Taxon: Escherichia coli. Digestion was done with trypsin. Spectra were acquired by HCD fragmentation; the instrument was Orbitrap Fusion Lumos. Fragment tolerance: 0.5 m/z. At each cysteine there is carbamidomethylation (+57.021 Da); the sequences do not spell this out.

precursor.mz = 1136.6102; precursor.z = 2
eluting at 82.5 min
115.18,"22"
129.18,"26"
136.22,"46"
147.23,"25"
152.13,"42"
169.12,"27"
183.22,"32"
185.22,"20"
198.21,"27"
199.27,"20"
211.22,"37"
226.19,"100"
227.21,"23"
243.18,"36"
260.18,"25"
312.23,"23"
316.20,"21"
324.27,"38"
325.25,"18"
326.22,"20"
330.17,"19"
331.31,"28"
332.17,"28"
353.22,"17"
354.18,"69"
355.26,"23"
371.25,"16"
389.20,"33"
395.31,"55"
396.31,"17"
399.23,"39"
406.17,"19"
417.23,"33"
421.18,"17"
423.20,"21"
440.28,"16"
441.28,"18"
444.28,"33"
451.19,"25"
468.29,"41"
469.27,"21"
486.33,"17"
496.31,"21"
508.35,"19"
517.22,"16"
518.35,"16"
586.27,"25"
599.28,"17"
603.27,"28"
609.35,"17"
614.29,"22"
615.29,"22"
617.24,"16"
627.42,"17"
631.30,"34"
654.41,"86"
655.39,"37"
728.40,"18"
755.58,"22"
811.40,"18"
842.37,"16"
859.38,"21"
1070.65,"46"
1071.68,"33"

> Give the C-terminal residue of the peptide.
K (lysine).

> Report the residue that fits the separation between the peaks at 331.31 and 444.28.
It works out to 112.97, which fits leucine or isoleucine (L/I) (residue mass 113.08).

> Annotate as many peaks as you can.
147.23 y_1 +K
260.18 y_2 +I
331.31 y_3 +A
444.28 y_4 +L
654.41 y_6 +PL
755.58 y_7 +T
1070.65 y_10 +PAF
226.19 b_2 +PQ
354.18 b_3 +Q
468.29 b_4 +N
631.30 b_5 +Y
859.38 b_7 +LD
129.18 y_1-H2O
243.18 y_2-NH3
451.19 b_4-NH3
614.29 b_5-NH3
842.37 b_7-NH3
198.21 a_2
326.22 a_3
440.28 a_4
603.27 a_5
136.22 imm(Y)
355.26 b_3 isotope
655.39 y_6 isotope
1071.68 y_10 isotope

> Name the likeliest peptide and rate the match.
PQQNYLDELTPAFTPLLAIK
Confidence in the match: very strong, 99%

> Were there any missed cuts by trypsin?
No.